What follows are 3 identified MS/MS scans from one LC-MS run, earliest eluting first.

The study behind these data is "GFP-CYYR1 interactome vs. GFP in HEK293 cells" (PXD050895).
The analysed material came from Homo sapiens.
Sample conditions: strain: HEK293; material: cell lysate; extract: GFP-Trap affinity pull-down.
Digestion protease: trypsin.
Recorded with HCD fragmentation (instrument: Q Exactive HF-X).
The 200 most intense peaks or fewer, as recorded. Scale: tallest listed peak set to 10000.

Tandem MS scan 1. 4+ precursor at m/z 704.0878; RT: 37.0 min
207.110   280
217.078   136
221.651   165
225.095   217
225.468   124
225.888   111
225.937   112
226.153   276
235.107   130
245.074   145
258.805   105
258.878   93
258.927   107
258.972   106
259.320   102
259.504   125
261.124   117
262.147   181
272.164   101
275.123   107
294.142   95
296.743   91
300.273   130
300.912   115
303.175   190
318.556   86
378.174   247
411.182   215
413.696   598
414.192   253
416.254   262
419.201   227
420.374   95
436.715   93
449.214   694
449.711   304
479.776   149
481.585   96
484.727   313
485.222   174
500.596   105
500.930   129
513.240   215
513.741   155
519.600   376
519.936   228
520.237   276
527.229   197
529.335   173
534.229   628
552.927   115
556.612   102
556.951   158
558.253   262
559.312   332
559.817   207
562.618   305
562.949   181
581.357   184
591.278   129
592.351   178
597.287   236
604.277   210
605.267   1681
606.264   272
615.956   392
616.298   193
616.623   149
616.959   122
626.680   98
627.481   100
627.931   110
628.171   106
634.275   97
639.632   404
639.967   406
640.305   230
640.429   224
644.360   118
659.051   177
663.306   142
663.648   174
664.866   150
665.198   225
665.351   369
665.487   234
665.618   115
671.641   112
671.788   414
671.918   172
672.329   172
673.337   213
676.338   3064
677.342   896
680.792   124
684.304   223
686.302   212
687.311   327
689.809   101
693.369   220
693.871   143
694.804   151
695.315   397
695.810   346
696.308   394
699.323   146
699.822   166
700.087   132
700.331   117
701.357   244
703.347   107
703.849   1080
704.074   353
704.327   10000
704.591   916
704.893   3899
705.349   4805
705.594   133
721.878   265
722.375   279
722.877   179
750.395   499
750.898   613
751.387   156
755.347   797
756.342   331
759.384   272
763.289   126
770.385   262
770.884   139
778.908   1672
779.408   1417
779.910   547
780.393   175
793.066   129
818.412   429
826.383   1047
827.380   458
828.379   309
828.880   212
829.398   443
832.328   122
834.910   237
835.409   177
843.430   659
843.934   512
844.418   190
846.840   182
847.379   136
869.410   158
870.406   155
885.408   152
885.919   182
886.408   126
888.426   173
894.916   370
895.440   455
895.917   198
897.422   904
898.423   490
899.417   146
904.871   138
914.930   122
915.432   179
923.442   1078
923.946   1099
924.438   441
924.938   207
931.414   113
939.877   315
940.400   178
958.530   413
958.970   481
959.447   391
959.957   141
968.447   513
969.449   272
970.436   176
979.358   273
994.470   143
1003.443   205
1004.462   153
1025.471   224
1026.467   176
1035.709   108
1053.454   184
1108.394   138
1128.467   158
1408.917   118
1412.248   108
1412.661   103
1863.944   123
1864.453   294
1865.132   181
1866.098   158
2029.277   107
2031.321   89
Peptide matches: {"(ac)-MDRPAAAAAAGCEGGGGPNPGPAGGRRPPR": "90%"}
Modified residues: acetylation on the N-terminus; Species: Homo sapiens
Assignments:
y17²⁺	778.908
y17²⁺ isotope	779.408
y20²⁺ isotope	923.946
y20²⁺	923.442
b8	826.383
b9	897.422
b7	755.347
b9²⁺	449.214
y18²⁺	843.430
y16²⁺ isotope	750.898
b8²⁺	413.696
y17²⁺ 2nd isotope	779.910
b10	968.447
y18²⁺ isotope	843.934
y16²⁺	750.395
b9 isotope	898.423
y21²⁺	958.970
b8 isotope	827.380
y21³⁺ isotope	639.967
y21³⁺	639.632
y20³⁺	615.956
y17³⁺	519.600
y19²⁺	894.916
y11²⁺	559.312
b10²⁺	484.727
b8 2nd isotope	828.379
y18³⁺	562.618
b9²⁺ isotope	449.711
y15²⁺ isotope	722.375
b10 isotope	969.449
y15²⁺	721.878
y17-NH3²⁺	770.385
b7²⁺	378.174
y18-NH3²⁺	834.910
y21³⁺ 2nd isotope	640.305
y17³⁺ isotope	519.936
b11	1025.471
b6	684.304
y14²⁺	693.369
b11²⁺	513.240
b15²⁺	686.302
y11²⁺ isotope	559.817
y19-H2O²⁺	885.919
y18³⁺ isotope	562.949
y20-NH3²⁺ isotope	915.432
y15²⁺ 2nd isotope	722.877
y18-NH3²⁺ isotope	835.409
b11 isotope	1026.467
precursor-NH3⁴⁺	699.822
b12	1128.467
b11²⁺ isotope	513.741
y13²⁺	664.866
y14²⁺ isotope	693.871
y22²⁺	994.470
y22³⁺	663.306
y17-NH3²⁺ isotope	770.884
y16³⁺ isotope	500.930
y20-NH3²⁺	914.930
y16³⁺	500.596
y2	272.164
y15³⁺	481.585

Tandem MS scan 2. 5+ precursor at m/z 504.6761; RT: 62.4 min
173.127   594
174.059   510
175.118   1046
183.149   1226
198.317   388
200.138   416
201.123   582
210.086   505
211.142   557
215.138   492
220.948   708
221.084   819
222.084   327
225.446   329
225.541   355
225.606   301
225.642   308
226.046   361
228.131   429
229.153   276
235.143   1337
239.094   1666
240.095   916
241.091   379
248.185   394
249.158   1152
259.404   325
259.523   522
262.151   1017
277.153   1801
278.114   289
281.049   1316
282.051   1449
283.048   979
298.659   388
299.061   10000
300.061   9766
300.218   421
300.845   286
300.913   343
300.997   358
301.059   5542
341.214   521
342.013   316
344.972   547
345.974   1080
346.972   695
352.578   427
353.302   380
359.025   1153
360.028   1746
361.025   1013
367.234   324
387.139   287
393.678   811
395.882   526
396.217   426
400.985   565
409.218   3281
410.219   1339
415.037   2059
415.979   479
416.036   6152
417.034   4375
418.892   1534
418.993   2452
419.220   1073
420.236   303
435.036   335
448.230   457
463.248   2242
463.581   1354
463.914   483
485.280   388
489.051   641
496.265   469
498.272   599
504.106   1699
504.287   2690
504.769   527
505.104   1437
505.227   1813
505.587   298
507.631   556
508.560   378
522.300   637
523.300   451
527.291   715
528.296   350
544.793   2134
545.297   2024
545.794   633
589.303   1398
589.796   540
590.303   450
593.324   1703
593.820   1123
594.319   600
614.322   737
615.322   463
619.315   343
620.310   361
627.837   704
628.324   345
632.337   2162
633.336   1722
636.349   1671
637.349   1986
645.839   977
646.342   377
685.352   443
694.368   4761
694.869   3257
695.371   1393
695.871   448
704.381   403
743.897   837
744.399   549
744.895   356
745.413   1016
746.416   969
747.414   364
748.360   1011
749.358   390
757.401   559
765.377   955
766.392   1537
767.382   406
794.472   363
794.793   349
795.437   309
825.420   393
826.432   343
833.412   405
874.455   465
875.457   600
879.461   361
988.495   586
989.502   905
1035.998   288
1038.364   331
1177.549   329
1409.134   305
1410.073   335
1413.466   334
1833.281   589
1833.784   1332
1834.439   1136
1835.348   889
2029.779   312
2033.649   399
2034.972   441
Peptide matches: {"MKPLMGVIYVPLTDKEKQWSR": "90%"}
Modified residues: none; Species: Homo sapiens
Assignments:
y11²⁺	694.368
y11²⁺ isotope	694.869
y11³⁺	463.248
y9²⁺	589.303
y11²⁺ 2nd isotope	695.371
y11³⁺ isotope	463.581
y1	175.118
y2	262.151
y10²⁺	645.839
y12²⁺	743.897
b7	757.401
y12²⁺ isotope	744.399
y11³⁺ 2nd isotope	463.914
y12³⁺	496.265
y3	448.230
y11²⁺ 3rd isotope	695.871
y11-H2O²⁺	685.352
y6	833.412
y5	704.381
y13²⁺	825.420
y10²⁺ isotope	646.342
y12²⁺ 2nd isotope	744.895
Further peaks fit a co-eluting peptide: RSLTSSLENIFSR (3+, m/z 503.94): y3 409.218, y4 522.300, b6 632.337, b7 745.413, b8 874.455, b9 988.495

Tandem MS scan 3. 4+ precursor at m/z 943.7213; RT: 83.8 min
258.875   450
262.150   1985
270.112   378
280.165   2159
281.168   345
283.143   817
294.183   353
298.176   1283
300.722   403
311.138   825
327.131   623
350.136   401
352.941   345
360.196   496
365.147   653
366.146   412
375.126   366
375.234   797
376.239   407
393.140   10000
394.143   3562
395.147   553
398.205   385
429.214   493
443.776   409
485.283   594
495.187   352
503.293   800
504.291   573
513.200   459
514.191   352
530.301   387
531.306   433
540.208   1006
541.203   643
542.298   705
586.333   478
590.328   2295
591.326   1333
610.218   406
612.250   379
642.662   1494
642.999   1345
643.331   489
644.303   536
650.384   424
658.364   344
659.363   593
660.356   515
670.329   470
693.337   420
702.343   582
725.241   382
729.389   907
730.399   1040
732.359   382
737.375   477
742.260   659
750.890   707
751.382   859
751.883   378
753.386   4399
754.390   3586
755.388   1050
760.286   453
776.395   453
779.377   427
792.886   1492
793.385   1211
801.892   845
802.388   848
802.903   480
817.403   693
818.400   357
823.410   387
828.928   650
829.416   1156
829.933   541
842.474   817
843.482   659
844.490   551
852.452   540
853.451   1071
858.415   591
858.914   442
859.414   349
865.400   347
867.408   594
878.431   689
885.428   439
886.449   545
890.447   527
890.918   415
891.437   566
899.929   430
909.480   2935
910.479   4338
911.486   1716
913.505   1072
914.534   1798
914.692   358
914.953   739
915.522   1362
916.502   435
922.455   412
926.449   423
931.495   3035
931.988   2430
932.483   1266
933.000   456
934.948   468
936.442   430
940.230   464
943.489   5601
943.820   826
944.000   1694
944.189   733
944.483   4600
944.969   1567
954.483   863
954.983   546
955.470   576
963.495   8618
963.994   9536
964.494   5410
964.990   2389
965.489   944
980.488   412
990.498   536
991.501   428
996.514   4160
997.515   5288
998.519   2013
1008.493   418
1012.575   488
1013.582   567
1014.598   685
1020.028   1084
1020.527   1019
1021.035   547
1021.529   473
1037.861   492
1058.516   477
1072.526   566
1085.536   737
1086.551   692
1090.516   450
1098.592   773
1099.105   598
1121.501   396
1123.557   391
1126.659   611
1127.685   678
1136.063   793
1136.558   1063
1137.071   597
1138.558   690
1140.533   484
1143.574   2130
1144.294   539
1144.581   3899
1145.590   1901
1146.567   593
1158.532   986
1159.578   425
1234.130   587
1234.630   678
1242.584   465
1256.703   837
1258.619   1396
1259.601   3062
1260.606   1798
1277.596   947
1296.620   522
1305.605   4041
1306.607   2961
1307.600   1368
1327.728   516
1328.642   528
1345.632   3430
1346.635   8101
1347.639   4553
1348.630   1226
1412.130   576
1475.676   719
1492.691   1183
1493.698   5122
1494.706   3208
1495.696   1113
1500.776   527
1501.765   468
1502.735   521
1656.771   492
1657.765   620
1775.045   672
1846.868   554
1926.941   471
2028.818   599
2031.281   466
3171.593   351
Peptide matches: {"SQAEDVRVEGSFPVTMLPGDGVGPELM(ox)HAVKEVFK": "90%"}
Modified residues: oxidation on M27; Species: Homo sapiens
Assignments:
y18²⁺ isotope	963.994
y18²⁺	963.495
y18²⁺ 2nd isotope	964.494
b12	1305.605
b12 isotope	1306.607
y18²⁺ 3rd isotope	964.990
int(PVT-H2O)	280.165
y18³⁺	642.662
b15-H2O²⁺	792.886
b12 2nd isotope	1307.600
y18³⁺ isotope	642.999
int(PVT)	298.176
b15-H2O²⁺ isotope	793.385
y19²⁺	1020.028
y21²⁺ isotope	1136.558
y19²⁺ isotope	1020.527
b11	1158.532
a12	1277.596
y18-H2O²⁺	954.483
b14²⁺	751.382
b15²⁺ isotope	802.388
b15²⁺	801.892
y6²⁺	375.234
y21²⁺	1136.063
y17²⁺	914.953
y20²⁺	1085.536
y13²⁺	750.890
int(PVTML)	542.298
y23²⁺ isotope	1234.630
y15²⁺	828.928
b16²⁺	867.408
b16-H2O²⁺	858.415
y23²⁺	1234.130
b17	1846.868
y19²⁺ 2nd isotope	1021.035
y18-H2O²⁺ isotope	954.983
y16²⁺	886.449
b12-H2O²⁺	644.303
y13	1500.776
int(PVTM)	429.214
y18³⁺ 2nd isotope	643.331
b11-H2O	1140.533
b20²⁺	1058.516
y19²⁺ 3rd isotope	1021.529
b18-NH3	1926.941
b5-H2O	513.200
b16-H2O²⁺ isotope	858.914
b8	885.428
y5	650.384
b6-H2O	612.250
b14²⁺ isotope	751.883
y2	294.183
b16-H2O²⁺ 2nd isotope	859.414
int(PVT-H2O) isotope	281.168
Further peaks fit a co-eluting peptide: NEEDAAELVALAQAVNAR (2+, m/z 942.47): y3 360.196, y5 530.301, y8 842.474, y10 1012.575